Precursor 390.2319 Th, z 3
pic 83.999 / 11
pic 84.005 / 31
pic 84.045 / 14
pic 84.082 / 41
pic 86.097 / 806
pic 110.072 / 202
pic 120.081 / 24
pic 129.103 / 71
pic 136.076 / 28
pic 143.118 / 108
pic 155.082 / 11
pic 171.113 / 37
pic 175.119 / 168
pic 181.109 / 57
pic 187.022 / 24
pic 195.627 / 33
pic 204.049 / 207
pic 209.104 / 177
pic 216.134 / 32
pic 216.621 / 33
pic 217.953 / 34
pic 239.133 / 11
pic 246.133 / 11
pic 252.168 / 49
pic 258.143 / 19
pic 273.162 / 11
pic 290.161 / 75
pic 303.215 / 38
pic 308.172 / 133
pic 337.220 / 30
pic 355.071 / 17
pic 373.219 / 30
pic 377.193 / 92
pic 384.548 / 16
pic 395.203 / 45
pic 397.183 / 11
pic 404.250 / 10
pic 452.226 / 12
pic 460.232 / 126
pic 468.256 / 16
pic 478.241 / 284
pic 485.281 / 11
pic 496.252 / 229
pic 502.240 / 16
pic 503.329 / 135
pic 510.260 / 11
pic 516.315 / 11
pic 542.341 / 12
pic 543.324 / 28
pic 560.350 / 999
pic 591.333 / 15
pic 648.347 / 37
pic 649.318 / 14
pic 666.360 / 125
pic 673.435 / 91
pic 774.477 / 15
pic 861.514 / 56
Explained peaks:
m/z 560.350: y5
m/z 86.097: imm. L/I
m/z 478.241: b5-H2O
m/z 496.252: b5
m/z 110.072: imm. H
m/z 209.104: b2
m/z 175.119: y1
m/z 503.329: y4
m/z 308.172: b3
m/z 666.360: b7
m/z 143.118: internal AV-CO
m/z 377.193: b4-H2O
m/z 673.435: y6
m/z 290.161: b3-H2O
m/z 181.109: a2
m/z 861.514: y8
m/z 252.168: y4²⁺
m/z 395.203: b4
m/z 84.082: imm. K-NH3
m/z 303.215: y2
m/z 648.347: b7-H2O
m/z 171.113: internal AV
m/z 195.627: y3²⁺
m/z 216.134: internal SK
m/z 337.220: y6²⁺
m/z 373.219: y3-NH3
m/z 543.324: y5-NH3
m/z 258.143: internal AVS
m/z 468.256: a5
m/z 774.477: y7
m/z 542.341: y5-H2O
m/z 516.315: y10²⁺
Sequences that fit:
* HAVSTLGISKR - very high
Mods: none
Molecular formula: C50H89N17O15
Calculated monoisotopic mass: 1167.6724 Da
Share of listed intensity explained: 84%
Bond coverage: 10 of 10
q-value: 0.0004
From protein: Inactive hydroxysteroid dehydrogenase-like protein 1 (HSDL1, Q3SXM5)
Species: Homo sapiens
Observed mass: 1167.674 Da

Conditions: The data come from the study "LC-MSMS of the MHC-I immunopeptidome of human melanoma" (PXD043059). The origin of the sample is Homo sapiens. The peptides were measured without protease digestion. Recorded on orbitrap.